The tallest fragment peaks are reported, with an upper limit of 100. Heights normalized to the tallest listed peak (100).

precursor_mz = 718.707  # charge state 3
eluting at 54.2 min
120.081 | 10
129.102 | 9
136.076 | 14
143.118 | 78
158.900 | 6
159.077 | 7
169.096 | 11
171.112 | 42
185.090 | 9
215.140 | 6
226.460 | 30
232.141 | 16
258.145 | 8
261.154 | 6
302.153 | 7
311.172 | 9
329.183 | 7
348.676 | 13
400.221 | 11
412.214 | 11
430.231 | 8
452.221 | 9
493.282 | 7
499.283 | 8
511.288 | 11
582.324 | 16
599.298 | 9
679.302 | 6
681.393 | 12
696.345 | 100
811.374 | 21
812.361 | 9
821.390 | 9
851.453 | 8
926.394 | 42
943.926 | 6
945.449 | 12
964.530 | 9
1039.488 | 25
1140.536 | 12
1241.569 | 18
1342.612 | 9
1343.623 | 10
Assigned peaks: 232.141 = y(2) +GR, 452.221 = y(4) +GY, 599.298 = y(5) +F, 696.345 = y(6) +P, 348.676 = y(6)++, 811.374 = y(7) +D, 926.394 = y(8) +D, 1039.488 = y(9) +L, 1140.536 = y(10) +T, 1241.569 = y(11) +T, 1342.612 = y(12) +T, 171.112 = b(2) +AV, 258.145 = b(3) +S, 329.183 = b(4) +A, 400.221 = b(5) +A, 499.283 = b(6) +V, 311.172 = b(4)-H2O, 582.324 = b(7)-H2O, 681.393 = b(8)-H2O, 143.118 = a(2), 159.077 = internal-SA, 215.140 = internal-LT, 120.081 = imm(F), 136.076 = imm(Y), 1343.623 = y(12) isotope
Peptide: AVSAAVTVLTTTLDDPFGYGR (0.99)
Modified residues: none; Molecular formula: C96H152N24O32; Calculated mass: 2153.1004 Da; Cleavages seen: 15 of 20; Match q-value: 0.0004; Measured neutral mass: 2153.099 Da

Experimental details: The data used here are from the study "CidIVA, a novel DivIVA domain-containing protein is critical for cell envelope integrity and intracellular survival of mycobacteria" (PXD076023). FLAG immunoprecipitation from cell lysates; reduction with TCEP, alkylation with iodoacetamide, trypsin digestion 16 h at 37 °C, C18 cleanup; LC-MS/MS on Orbitrap, Proteome Discoverer results. Sample conditions: organism: Mycobacterium smegmatis; material: cell lysate immunoprecipitate; treatment: anti-FLAG pull-down; time: 12 h growth. Proteins were cut into peptides with trypsin. Fragmentation was carried out by HCD, with orbitrap as the instrument.